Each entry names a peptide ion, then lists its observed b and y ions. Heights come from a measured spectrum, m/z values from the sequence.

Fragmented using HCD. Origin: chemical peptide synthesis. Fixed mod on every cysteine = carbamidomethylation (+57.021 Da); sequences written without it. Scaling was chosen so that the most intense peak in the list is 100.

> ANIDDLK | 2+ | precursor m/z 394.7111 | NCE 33
- 147.113 = 63 = y1
- 186.087 = 48 = b2
- 260.197 = 100 = y2
- 299.171 = 1 = b3
- 375.224 = 37 = y3
- 490.251 = 67 = y4
- 603.335 = 36 = y5
- 717.378 = 13 = y6

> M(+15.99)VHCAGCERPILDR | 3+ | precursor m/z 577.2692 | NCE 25
- 175.119 = 28 = y1
- 247.111 = 10 = b2
- 307.187 = 2 = y5^2+
- 384.170 = 12 = b3
- 385.238 = 7 = y6^2+
- 449.759 = 2 = y7^2+
- 544.201 = 6 = b4
- 558.285 = 9 = y9^2+
- 559.220 = 8 = b9^2+
- 593.803 = 29 = y10^2+
- 613.367 = 10 = y5
- 615.238 = 3 = b5
- 664.289 = 2 = b11^2+
- 672.259 = 2 = b6
- 673.819 = 71 = y11^2+
- 720.831 = 2 = b12^2+
- 742.348 = 100 = y12^2+
- 778.344 = 30 = b13^2+
- 791.883 = 9 = y13^2+
- 961.332 = 2 = b8

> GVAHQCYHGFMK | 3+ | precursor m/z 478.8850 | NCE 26
- 147.113 = 39 = y1
- 157.097 = 33 = b2
- 228.134 = 14 = b3
- 310.155 = 8 = y5^2+
- 471.702 = 10 = y7^2+
- 477.206 = 20 = b8^2+
- 482.243 = 24 = y4
- 493.252 = 8 = b5
- 505.717 = 22 = b9^2+
- 535.731 = 17 = y8^2+
- 579.251 = 46 = b10^2+
- 604.260 = 72 = y9^2+
- 619.302 = 16 = y5
- 639.779 = 100 = y10^2+
- 644.771 = 31 = b11^2+
- 653.282 = 8 = b6
- 816.346 = 8 = b7
- 942.396 = 8 = y7
- 1070.455 = 10 = y8

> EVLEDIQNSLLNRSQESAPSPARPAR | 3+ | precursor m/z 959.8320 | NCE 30
- 175.119 = 33 = y1
- 229.118 = 100 = b2
- 426.246 = 33 = y8^2+
- 505.281 = 67 = y10^2+
- 586.272 = 33 = b5
- 1026.041 = 33 = y19^2+
- 1090.070 = 67 = y20^2+
- 1268.647 = 33 = y23^2+

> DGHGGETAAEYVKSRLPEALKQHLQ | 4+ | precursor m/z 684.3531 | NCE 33
- 147.076 = 100 = y1
- 260.160 = 39 = y2
- 263.143 = 2 = y4^2+
- 310.115 = 47 = b3
- 327.628 = 3 = b7^2+
- 363.146 = 10 = b8^2+
- 367.136 = 12 = b4
- 383.732 = 3 = y6^2+
- 397.219 = 21 = y3
- 398.665 = 8 = b9^2+
- 419.251 = 3 = y7^2+
- 424.158 = 5 = b5
- 463.186 = 8 = b10^2+
- 516.639 = 7 = y13^3+
- 520.246 = 4 = b15^3+
- 525.278 = 7 = y4
- 532.298 = 2 = y9^2+
- 544.718 = 3 = b11^2+
- 549.662 = 7 = y14^3+
- 553.200 = 12 = b6
- 604.016 = 15 = y15^3+
- 633.306 = 5 = b18^3+
- 647.030 = 7 = y16^3+
- 653.373 = 9 = y5
- 654.248 = 15 = b7
- 666.891 = 4 = y11^2+
- 670.709 = 6 = y17^3+
- 710.407 = 25 = y12^2+
- 725.285 = 27 = b8
- 728.071 = 8 = y19^3+
- 766.457 = 10 = y6
- 774.454 = 47 = y13^2+
- 790.092 = 5 = y21^3+
- 796.322 = 22 = b9
- 809.099 = 27 = y22^3+
- 823.989 = 34 = y14^2+
- 825.751 = 7 = b23^3+
- 837.494 = 6 = y7
- 863.445 = 8 = b24^3+
- 925.365 = 26 = b10
- 970.042 = 10 = y16^2+
- 1005.560 = 10 = y17^2+
- 1063.589 = 4 = y9
- 1088.428 = 6 = b11